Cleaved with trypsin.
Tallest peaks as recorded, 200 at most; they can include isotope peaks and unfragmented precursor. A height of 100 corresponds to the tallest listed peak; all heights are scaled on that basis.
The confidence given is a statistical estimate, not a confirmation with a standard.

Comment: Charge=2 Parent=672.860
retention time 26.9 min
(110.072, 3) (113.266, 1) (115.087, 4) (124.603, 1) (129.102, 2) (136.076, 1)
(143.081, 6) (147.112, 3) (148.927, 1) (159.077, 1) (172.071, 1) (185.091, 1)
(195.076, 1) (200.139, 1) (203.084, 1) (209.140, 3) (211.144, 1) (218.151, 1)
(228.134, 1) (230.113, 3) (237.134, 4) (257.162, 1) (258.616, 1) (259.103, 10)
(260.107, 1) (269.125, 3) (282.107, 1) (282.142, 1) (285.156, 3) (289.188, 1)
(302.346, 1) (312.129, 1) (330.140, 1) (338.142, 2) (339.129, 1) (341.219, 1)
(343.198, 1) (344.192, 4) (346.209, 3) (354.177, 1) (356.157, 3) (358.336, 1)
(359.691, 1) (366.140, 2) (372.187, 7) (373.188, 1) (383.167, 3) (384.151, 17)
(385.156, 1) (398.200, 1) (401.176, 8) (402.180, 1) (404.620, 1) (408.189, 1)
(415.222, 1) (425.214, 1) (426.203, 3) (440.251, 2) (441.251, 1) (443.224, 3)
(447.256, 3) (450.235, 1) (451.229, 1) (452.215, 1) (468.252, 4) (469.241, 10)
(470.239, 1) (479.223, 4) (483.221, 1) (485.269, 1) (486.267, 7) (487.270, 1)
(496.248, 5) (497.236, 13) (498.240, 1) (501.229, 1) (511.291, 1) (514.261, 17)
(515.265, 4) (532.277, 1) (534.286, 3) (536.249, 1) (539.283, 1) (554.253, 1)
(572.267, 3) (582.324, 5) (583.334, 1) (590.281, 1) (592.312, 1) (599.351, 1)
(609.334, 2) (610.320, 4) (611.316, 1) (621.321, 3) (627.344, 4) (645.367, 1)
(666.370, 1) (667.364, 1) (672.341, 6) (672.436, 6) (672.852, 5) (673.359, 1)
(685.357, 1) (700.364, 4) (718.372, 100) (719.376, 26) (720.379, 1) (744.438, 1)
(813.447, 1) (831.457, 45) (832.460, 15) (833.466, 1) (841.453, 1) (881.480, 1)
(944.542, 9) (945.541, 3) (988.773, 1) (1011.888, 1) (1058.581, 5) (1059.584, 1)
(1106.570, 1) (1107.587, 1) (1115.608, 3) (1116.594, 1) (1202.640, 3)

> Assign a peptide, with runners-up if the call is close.
ASQNIIPSSTGAAK
Conf.: 99%

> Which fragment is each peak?
AA-CO internal 115.087 | y1-H2O 129.102 | AA internal 143.081 | y1 147.112 | b2 159.077 | PS internal 185.091 | y2-H2O 200.139 | IP internal 211.144 | y2 218.151 | NI internal 228.134 | TGA internal 230.113 | b3-H2O 269.125 | y3 289.188 | SQN-H2O internal 312.129 | SQN internal 330.140 | NII internal 341.219 | y4 346.209 | y8^2+ 359.691 | b4-H2O 383.167 | b4-NH3 384.151 | b4-NH3 isotope 385.156 | b4 401.176 | b4 isotope 402.180 | SQNI internal 443.224 | y5 447.256 | a5 486.267 | a5 isotope 487.270 | b5-H2O 496.248 | b5-NH3 497.236 | b5-NH3 isotope 498.240 | PSSTGA internal 501.229 | b5 514.261 | b5 isotope 515.265 | y6 534.286 | a6 599.351 | b6-H2O 609.334 | b6-NH3 610.320 | y7 621.321 | b6 627.344 | y8-H2O 700.364 | y8 718.372 | y8 isotope 719.376 | y8 2nd isotope 720.379 | y9-H2O 813.447 | y9 831.457 | y9 isotope 832.460 | y9 2nd isotope 833.466 | y10 944.542 | y10 isotope 945.541 | y11 1058.581 | y11 isotope 1059.584

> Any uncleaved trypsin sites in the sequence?
No missed cleavages.

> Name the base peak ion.
Ion y8 is the peak at m/z 718.372: the last 8 residues (PSSTGAAK), charge 1+.